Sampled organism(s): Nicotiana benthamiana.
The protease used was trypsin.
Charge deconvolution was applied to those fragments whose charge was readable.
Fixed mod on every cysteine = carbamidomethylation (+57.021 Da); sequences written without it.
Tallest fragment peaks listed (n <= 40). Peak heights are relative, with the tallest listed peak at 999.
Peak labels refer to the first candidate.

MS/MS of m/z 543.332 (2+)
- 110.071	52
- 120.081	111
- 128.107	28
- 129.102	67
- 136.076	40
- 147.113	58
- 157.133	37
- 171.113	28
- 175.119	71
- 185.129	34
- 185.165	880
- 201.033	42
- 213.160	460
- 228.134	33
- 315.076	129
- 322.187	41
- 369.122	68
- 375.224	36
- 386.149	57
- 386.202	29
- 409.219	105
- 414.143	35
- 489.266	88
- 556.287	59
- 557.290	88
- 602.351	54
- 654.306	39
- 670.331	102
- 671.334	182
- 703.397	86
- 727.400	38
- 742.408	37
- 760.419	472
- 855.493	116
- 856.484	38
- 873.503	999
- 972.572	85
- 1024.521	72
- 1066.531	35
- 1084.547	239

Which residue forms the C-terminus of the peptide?
That is lysine (K).

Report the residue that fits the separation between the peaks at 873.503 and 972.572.
The two peaks differ by 99.069; this matches valine (V), residue mass 99.068.

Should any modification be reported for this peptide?
No reportable modification.

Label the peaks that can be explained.
| m/z | ion |
|---|---|
| 873.503 | y8 |
| 185.165 | a2 |
| 760.419 | y7 |
| 213.160 | b2 |
| 855.493 | y8-H2O |
| 489.266 | y4 |
| 703.397 | y6 |
| 972.572 | y9 |
| 129.102 | y1-H2O |
| 147.113 | y1 |
| 602.351 | y5 |
| 856.484 | y8-NH3 |
| 742.408 | y7-H2O |
| 375.224 | y3 |
| 228.134 | internal LN |
| 386.202 | internal GTLN |
| 171.113 | internal LG |

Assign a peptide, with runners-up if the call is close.
LVLGTLNLDK 99%

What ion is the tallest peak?
Assignment for m/z 873.503: y8, i.e. the last 8 residues (LGTLNLDK), charge 1+.

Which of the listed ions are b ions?
b2.

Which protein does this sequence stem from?
Histone deacetylase HDT1-like isoform X1 (LOC104239051, A0A1U7XIK5, Nicotiana sylvestris), residues 54 to 63 (other genes whose proteins hold it: 1).

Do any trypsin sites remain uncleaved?
Count: 0.